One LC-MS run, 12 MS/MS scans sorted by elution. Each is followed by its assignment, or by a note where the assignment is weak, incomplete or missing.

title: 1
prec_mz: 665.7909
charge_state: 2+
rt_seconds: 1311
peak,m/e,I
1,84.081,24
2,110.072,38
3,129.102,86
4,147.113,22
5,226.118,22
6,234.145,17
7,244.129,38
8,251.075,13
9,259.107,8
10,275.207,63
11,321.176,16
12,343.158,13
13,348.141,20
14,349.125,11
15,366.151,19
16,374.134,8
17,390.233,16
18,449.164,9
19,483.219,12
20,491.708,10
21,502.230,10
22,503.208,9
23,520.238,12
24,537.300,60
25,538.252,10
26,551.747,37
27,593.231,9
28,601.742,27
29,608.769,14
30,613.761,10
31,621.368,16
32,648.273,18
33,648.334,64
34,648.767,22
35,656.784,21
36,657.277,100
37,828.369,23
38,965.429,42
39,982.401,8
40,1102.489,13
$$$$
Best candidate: NNHHEENISSK + a sodium ion in place of a proton (+21.982 Da) (site open) (90%)
Protein's organism: Homo sapiens
Fragment annotation:
y1	147.113
y2	234.145
y3	321.176
y7	828.369
y8	965.429
y8^2	483.219
y9	1102.489
y9^2	551.747
y10^2	608.769
b3	366.151
b4	503.208
b7^2	449.164
y1-18	129.102
b3-18	348.141
b3-17	349.125
precursor-18^2	656.784
precursor-17^2	657.277
imm. K-17	84.081
imm. H	110.072

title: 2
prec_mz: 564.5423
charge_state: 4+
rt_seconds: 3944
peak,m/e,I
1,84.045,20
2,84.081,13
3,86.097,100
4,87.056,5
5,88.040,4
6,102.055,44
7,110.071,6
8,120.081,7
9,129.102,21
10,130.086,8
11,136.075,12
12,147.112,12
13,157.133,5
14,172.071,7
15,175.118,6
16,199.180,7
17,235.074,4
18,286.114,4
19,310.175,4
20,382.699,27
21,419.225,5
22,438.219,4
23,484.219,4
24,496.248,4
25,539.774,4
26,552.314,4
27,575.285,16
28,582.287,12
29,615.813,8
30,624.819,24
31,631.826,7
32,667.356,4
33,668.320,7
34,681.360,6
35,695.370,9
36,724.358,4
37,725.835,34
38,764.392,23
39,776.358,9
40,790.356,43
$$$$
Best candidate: VPGHEDRVTISGLEPDNKYK selected as M+1 (90%)
PTMs: none
Monoisotopic mass: 2253.1390 Da
Backbone bonds with an ion: 7 of 19
Protein's organism: Homo sapiens
Fragment annotation:
y1	147.112
y2	310.175
y4	552.314
y6	764.392
y6^2	382.699
b9^2	496.248
b12^2	624.819
b13^2	681.360
y1-18	129.102
y1-17	130.086
y7-18^2	438.219
b12-18^2	615.813
imm. E-18	84.045
imm. K-17	84.081
imm. L/I	86.097
imm. N	87.056
imm. D	88.040
imm. E	102.055
imm. H	110.071
imm. Y	136.075

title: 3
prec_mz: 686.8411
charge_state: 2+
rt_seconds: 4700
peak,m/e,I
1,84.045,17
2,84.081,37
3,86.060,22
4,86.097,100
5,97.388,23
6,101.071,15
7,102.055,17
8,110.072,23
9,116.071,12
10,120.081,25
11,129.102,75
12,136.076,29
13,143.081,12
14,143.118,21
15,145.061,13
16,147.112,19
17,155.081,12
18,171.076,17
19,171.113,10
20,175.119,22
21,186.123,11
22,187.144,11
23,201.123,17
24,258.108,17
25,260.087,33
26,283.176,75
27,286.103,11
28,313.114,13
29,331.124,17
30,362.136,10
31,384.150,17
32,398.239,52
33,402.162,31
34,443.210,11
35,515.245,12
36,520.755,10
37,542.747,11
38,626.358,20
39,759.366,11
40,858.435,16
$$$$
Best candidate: SGDAAIVDM[Oxidation]VPGKP (98%)
PTMs: oxidation on M9
Monoisotopic mass: 1371.6704 Da
Backbone bonds with an ion: 8 of 13
Fragment annotation:
y1	116.071
y4	398.239
y7	759.366
y8	858.435
b2	145.061
b3	260.087
b4	331.124
b5	402.162
b6	515.245
y3-18	283.176
b4-18	313.114
b5-18	384.150
int(DAA)	258.108
int(VDM[Oxidation])	362.136
imm. K-17	84.081
imm. L/I	86.097

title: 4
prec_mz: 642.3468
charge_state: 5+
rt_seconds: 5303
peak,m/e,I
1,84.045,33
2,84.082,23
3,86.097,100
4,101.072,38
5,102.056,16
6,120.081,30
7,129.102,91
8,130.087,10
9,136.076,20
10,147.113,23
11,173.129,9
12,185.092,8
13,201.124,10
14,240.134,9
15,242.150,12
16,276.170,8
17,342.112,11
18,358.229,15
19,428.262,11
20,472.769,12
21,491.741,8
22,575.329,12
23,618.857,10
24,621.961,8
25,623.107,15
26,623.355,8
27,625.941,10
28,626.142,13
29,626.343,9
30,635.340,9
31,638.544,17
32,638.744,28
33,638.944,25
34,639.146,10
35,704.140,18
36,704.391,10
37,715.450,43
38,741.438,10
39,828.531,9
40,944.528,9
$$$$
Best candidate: QTM[Oxidation]QVDEHARPQTTLEQLQKLPPVFKK selected as M+1 (45%) / QTMQVDEHARP[Oxidation]QTTLEQLQKLPPVFKK selected as M+1 (10%)
Same sequence; the site is what is uncertain.
Fragment annotation for the leading candidate:
y1	147.113
y6	715.450
y6^2	358.229
y7	828.531
y19^3	741.438
y1-18	129.102
y1-17	130.087
a1	101.072
precursor-18^5	638.544
precursor-17^5	638.744
int(QL)	242.150
int(FK)	276.170
imm. E-18	84.045
imm. K-17	84.082
imm. L/I	86.097
imm. E	102.056
imm. F	120.081
precursor-17^5 13C	638.944
precursor-17^5 13C2	639.146

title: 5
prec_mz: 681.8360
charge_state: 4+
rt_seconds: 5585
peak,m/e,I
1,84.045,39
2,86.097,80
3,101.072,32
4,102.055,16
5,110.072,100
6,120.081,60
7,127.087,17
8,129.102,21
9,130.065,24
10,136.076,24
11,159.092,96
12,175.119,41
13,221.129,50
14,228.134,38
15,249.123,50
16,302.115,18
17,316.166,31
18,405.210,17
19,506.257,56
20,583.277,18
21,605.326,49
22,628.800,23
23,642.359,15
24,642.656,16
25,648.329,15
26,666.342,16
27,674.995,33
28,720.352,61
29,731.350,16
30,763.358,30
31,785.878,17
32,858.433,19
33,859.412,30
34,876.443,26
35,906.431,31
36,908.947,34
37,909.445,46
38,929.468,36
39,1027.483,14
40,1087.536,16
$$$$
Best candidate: TFVSSVNKHPDFATTGQWDVTTER selected as M+1 (90%)
PTMs: none
Monoisotopic mass: 2722.2987 Da
Backbone bonds with an ion: 7 of 23
Protein's organism: Homo sapiens
Fragment annotation:
y1	175.119
y3	405.210
y4	506.257
y5	605.326
y6	720.352
y7	906.431
b2	249.123
b17^2	909.445
a2	221.129
int(WD)	302.115
imm. E-18	84.045
imm. Q	101.072
imm. E	102.055
imm. H	110.072
imm. F	120.081
imm. W	159.092

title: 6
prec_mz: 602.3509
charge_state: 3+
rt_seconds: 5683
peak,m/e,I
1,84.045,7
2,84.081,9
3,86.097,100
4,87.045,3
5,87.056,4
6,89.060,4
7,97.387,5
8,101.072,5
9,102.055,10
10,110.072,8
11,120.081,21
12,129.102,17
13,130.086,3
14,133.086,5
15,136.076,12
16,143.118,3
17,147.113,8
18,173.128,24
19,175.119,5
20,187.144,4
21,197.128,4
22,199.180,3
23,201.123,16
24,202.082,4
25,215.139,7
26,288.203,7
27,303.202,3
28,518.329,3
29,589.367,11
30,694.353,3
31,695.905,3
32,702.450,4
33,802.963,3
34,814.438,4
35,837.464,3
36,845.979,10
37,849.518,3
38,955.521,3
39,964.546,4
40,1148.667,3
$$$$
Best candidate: ISNVNKALDFIASKGVK selected as M+1 (99%)
PTMs: none
Monoisotopic mass: 1803.0254 Da
Backbone bonds with an ion: 11 of 16
Protein's organism: Homo sapiens
Fragment annotation:
y1	147.113
y3	303.202
y5	518.329
y6	589.367
y7	702.450
y8	849.518
y9	964.546
y11	1148.667
y13^2	695.905
y16^2	845.979
b2	201.123
b9	955.521
y1-18	129.102
y1-17	130.086
y16-17^2	837.464
a2	173.128
int(SN)	202.082
imm. K-17	84.081
imm. L/I	86.097
imm. N	87.056
imm. F	120.081

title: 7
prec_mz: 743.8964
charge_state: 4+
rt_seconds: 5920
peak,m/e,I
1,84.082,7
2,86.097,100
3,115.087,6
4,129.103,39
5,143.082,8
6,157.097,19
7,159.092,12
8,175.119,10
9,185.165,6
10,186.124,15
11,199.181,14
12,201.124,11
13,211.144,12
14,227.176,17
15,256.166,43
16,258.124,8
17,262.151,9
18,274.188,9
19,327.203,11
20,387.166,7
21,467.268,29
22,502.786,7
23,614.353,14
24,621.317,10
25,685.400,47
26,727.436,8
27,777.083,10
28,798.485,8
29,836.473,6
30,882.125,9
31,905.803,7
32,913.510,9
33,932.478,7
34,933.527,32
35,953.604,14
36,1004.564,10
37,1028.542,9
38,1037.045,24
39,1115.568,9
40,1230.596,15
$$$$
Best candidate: AAIAWEAGKPLC[Carbamidomethyl]IEEVEVAPPKAHEVR selected as M+2 (90%)
PTMs: carbamidomethylation on C12
Monoisotopic mass: 2969.5433 Da
Backbone bonds with an ion: 10 of 26
Protein's organism: Homo sapiens
Fragment annotation:
y1	175.119
y2	274.188
y7	836.473
y8	933.527
y8^2	467.268
y9	1004.564
y9^2	502.786
y18^2	1037.045
y21^3	777.083
y23^3	882.125
y24^3	905.803
b2	143.082
b3	256.166
b4	327.203
a2	115.087
int(GK)	186.124
int(PL)	211.144
int(AW)	258.124
int(AWE)	387.166
imm. K-17	84.082
imm. L/I	86.097
imm. W	159.092

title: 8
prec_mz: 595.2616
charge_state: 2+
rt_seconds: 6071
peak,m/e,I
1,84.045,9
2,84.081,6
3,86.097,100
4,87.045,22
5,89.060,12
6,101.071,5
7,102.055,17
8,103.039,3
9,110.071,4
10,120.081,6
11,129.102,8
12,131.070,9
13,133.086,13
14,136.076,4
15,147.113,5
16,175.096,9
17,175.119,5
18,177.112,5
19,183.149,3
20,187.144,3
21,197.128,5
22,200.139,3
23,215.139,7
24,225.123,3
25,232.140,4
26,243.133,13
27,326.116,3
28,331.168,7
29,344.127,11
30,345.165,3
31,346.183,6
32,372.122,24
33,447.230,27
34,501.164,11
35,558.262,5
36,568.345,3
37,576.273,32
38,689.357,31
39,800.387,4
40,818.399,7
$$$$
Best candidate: C[Pyro-carbamidomethyl]DLELETNGR (70%)
Fragment annotation:
y1	175.119
y2	232.140
y3	346.183
y4	447.230
y5	576.273
y6	689.357
y7	818.399
b3	372.122
b4	501.164
y5-18	558.262
y7-18	800.387
a3	344.127
int(LE-28)	215.139
int(LE-18)	225.123
int(LE)	243.133
imm. E-18	84.045
imm. L/I	86.097
imm. E	102.055

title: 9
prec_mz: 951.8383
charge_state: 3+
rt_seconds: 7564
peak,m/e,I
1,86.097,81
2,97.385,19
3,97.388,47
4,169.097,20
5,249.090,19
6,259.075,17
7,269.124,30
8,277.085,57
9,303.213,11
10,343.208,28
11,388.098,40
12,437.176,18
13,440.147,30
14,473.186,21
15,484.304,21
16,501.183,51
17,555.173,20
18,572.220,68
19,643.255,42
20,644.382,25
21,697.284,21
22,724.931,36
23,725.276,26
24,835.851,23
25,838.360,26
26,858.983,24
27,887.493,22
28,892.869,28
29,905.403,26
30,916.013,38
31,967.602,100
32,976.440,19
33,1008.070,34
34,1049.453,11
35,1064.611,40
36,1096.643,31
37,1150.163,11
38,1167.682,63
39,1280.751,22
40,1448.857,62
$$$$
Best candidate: M[Oxidation]EYDGILIAGGPGNPALAEPLIQNVRK selected as M+1 (99%)
PTMs: oxidation on M1
Monoisotopic mass: 2851.4902 Da
Backbone bonds with an ion: 14 of 26
Protein's organism: Homo sapiens
Fragment annotation:
y2	303.213
y5	644.382
y8	967.602
y8^2	484.304
y9	1096.643
y10	1167.682
y13	1448.857
y13^2	724.931
y16^2	858.983
y17^2	887.493
y18^2	916.013
y20^2	1008.070
y21^2	1064.611
b2	277.085
b3	440.147
b4	555.173
b6	725.276
b7	838.360
b2-18	259.075
a2	249.090
a6	697.284
int(PA)	169.097
int(PGN)	269.124
imm. L/I	86.097

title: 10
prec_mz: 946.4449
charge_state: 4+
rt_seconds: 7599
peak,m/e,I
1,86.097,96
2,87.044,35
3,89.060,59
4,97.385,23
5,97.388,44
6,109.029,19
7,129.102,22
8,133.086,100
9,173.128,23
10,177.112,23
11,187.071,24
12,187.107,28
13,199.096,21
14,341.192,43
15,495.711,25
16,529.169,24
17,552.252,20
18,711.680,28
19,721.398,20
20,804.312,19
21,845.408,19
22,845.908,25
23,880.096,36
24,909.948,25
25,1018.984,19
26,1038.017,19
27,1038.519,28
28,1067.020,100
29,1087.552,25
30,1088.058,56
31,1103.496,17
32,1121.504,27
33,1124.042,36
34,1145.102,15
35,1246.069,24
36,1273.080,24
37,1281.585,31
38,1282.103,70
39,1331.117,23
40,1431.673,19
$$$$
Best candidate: VSN[Deamidated]GAGTM[Oxidation]SVSLVADENPFAQGALKSEDC[Carbamidomethyl]FILDHGK selected as M+1 (60%)
Fragment annotation:
y3	341.192
y15^2	845.408
y19^2	1067.020
y19^3	711.680
y20^2	1124.042
y22^2	1246.069
y23^2	1281.585
y24^2	1331.117
b2	187.107
b12	1121.504
y1-18	129.102
y23-17^2	1273.080
b9-18	804.312
b12-18	1103.496
int(AD)	187.071
imm. L/I	86.097
y15^2 13C	845.908

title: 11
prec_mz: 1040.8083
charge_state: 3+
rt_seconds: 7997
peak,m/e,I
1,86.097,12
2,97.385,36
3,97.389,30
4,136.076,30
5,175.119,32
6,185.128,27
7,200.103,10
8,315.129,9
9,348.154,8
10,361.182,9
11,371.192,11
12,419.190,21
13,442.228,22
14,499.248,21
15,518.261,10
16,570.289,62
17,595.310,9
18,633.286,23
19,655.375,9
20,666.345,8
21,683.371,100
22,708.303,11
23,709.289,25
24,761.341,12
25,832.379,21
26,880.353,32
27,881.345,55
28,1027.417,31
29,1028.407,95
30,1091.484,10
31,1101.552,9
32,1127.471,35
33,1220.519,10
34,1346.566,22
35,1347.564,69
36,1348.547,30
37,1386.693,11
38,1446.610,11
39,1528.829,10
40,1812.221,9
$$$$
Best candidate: ALADAQIPYSAVDQAC[Carbamidomethyl]VGYVFGDSTC[Carbamidomethyl]GQ[Deamidated]R (98%)
PTMs: carbamidomethylation on C16, carbamidomethylation on C26 and deamidation on Q28
Monoisotopic mass: 3119.3965 Da
Backbone bonds with an ion: 13 of 28
Protein's organism: Homo sapiens
Fragment annotation:
y1	175.119
y3	361.182
y6	709.289
y8	881.345
y9	1028.407
y10	1127.471
y12	1347.564
b2	185.128
b4	371.192
b5	442.228
b6	570.289
b7	683.371
b11	1101.552
b7-17	666.345
a7	655.375
int(AQ)	200.103
int(DAQ)	315.129
int(PYS)	348.154
int(PYSA)	419.190
int(PYSAV)	518.261
int(PYSAVD)	633.286
imm. L/I	86.097
imm. Y	136.076

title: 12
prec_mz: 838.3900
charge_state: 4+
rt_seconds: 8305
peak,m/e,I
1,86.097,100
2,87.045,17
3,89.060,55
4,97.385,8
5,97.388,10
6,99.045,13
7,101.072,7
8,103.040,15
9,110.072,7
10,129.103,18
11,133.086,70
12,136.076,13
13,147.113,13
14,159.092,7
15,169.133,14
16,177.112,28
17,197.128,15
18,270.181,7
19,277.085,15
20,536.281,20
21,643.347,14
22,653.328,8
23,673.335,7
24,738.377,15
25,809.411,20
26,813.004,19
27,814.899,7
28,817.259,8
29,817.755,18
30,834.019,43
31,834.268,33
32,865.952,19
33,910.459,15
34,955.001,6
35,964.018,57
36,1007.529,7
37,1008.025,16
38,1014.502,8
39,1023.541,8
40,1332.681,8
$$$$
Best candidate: M[Oxidation]ETYC[Carbamidomethyl]SSGSTDTSPVIDAVTHALTATTPYTR selected as M+1 (90%)
PTMs: oxidation on M1 and carbamidomethylation on C5
Monoisotopic mass: 3348.5126 Da
Backbone bonds with an ion: 10 of 30
Protein's organism: Homo sapiens
Fragment annotation:
y4	536.281
y6	738.377
y7	809.411
y8	910.459
y9	1023.541
y12	1332.681
y16^2	865.952
y18^2	964.018
y19^2	1007.529
b2	277.085
y18-18^2	955.001
imm. L/I	86.097
imm. H	110.072
imm. Y	136.076
y19^2 13C	1008.025

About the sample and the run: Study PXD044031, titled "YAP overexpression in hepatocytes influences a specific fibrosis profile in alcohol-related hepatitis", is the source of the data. In terms of species, the sample is from Homo sapiens. The study examines fibrogenesis in severe alcohol-related hepatitis and how YAP-activated hepatocytes influence myofibroblast stimulation. Bulk proteomics compared soluble and insoluble protein fractions of liver tissue from patients with severe alcohol-related hepatitis, alcohol-related cirrhosis and healthy controls. Liver homogenised in RIPA buffer; soluble supernatant and insoluble pellet (re-extracted in RIPA) fractions; eFASP trypsin digestion; LC-MS/MS on Q Exactive Plus; MaxQuant label-free quantification. Sample conditions: material: liver tissue; extract: insoluble fraction (RIPA pellet re-extraction). Digestion was done with trypsin. Acquisition details: instrument Q Exactive Plus, fragmentation HCD.